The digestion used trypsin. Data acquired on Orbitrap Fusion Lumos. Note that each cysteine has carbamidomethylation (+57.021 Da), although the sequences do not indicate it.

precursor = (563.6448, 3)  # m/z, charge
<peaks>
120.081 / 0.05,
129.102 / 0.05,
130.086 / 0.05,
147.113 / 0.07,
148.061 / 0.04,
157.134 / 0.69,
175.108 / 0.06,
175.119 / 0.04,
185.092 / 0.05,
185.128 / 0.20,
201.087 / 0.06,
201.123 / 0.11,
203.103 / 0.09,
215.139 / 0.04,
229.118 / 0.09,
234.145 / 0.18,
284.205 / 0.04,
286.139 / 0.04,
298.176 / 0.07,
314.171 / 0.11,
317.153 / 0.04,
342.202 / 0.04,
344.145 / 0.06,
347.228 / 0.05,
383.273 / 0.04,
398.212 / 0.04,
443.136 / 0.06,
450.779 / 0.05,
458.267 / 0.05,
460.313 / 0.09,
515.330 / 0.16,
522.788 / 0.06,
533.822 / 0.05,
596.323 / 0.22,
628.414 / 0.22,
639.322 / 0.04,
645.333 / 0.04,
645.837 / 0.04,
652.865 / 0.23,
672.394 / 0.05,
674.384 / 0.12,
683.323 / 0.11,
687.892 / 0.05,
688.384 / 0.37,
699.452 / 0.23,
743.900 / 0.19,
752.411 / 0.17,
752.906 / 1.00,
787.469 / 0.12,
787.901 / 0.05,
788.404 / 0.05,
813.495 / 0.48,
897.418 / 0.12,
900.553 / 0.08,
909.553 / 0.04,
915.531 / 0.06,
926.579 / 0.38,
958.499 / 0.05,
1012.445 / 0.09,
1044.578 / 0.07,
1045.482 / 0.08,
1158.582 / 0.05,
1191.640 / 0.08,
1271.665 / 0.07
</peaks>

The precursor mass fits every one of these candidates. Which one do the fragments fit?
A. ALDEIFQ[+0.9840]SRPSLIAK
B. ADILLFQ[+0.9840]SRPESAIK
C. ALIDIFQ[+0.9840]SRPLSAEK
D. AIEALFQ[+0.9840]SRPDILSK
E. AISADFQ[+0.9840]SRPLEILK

Best fit: D

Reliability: confident
Marked peaks:
- imm(F), 120.081
- y1-H2O, 129.102
- y1-NH3, 130.086
- y1, 147.113
- a2, 157.134
- b2, 185.128
- internal EA, 201.087
- internal LS, 201.123
- internal DI, 229.118
- y2, 234.145
- b3, 314.171
- internal DIL, 342.202
- y3, 347.228
- y8++, 458.267
- y4, 460.313
- y9++, 522.788
- y10++, 596.323
- y11++, 652.865
- y6, 672.394
- y12++, 688.384
- y13-H2O++, 743.900
- y13++, 752.906
- y8, 915.531
- y9, 1044.578
- y10, 1191.640